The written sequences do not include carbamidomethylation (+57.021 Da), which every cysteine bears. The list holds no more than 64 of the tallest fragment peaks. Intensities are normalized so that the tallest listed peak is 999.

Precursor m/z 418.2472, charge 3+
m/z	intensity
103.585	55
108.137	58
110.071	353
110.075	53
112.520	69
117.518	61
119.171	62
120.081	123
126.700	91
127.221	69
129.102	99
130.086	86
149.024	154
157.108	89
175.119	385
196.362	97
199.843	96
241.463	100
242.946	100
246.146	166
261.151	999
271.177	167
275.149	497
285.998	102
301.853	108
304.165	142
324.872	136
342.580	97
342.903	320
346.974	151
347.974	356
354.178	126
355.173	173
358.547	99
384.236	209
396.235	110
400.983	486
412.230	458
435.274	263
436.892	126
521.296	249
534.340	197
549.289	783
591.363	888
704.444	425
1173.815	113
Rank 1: SRPAHLGVFLR [high]
Chemical formula: C57H93N19O13; Calculated mass: 1251.7200 Da; Bonds covered: 6 of 10; Source protein: Rho guanine nucleotide exchange factor 11 (ARHGEF11, O15085); Protein positions: 319-329; Protein's organism: Homo sapiens; Observed mass: 1251.720 Da; Residues whose order the peaks leave open: S1-A4, F9-L10
Assigned peaks: 110.07 = Imm-H, 120.08 = Imm-F, 157.11 = y1-18, 175.12 = y1, 271.18 = y2-17, 275.15 = b5^2, 304.17 = int. GVF, 384.24 = a4, 412.23 = b4, 435.27 = y3, 521.30 = a5, 534.34 = y4, 549.29 = b5, 591.36 = y5, 704.44 = y6

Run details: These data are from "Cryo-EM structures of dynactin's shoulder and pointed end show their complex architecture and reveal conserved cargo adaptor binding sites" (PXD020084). The material is from Homo sapiens. Peptides were generated by digestion with trypsin. Instrument: Orbitrap Fusion Lumos.